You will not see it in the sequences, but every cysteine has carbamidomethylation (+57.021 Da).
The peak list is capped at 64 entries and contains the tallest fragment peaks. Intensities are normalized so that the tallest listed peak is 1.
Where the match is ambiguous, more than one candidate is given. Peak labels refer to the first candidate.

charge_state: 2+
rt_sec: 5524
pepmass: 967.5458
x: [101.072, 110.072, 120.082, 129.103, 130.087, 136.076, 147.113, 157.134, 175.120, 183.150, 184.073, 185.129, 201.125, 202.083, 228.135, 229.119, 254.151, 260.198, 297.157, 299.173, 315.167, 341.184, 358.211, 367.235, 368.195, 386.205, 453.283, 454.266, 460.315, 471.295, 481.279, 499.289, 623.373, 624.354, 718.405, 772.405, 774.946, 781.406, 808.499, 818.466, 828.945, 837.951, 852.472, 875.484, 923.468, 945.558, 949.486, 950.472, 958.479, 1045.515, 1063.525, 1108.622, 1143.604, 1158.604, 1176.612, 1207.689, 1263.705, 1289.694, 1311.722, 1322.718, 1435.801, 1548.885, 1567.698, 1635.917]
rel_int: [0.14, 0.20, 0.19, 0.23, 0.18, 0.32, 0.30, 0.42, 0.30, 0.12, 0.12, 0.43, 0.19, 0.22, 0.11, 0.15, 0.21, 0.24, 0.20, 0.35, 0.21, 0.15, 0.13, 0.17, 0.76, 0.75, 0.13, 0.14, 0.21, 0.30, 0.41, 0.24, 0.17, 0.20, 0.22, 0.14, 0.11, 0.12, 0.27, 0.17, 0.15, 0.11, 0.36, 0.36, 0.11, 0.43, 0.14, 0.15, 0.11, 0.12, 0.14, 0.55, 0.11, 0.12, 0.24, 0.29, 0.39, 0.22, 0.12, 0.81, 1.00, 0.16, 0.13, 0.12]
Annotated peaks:
  808.499 y7
  945.558 y8
  1108.622 y9
  1207.689 y10
  1322.718 y11
  1435.801 y12
  718.405 y12^2
  1548.885 y13
  774.946 y13^2
  1635.917 y14
  818.466 y14^2
  875.484 y15^2
  185.129 b2
  299.173 b3
  386.205 b4
  499.289 b5
  368.195 b4-H2O
  481.279 b5-H2O
  157.134 a2
  358.211 a4
  471.295 a5
  184.073 int. NS-H2O
  201.125 int. SI
  202.083 int. NS
  228.135 int. LN
  229.119 int. ID
  297.157 int. LNS-H2O
  315.167 int. LNS
  110.072 immonium H
  136.076 immonium Y
Assignment: ALNSIIDVYHKYSLIKG
Confidence: 0.99
Other possibilities: none
Calculated mass: 1933.0673 Da; Cleavages seen: 9 of 16; Protein: Protein S100-A8 (S100A8, P05109); Location: 8-24; Taxon: Homo sapiens; Observed mass: 1933.077 Da

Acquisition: This sample is of Homo sapiens origin. The sample: material: saliva; clinical group: healthy. Fragmentation | HCD.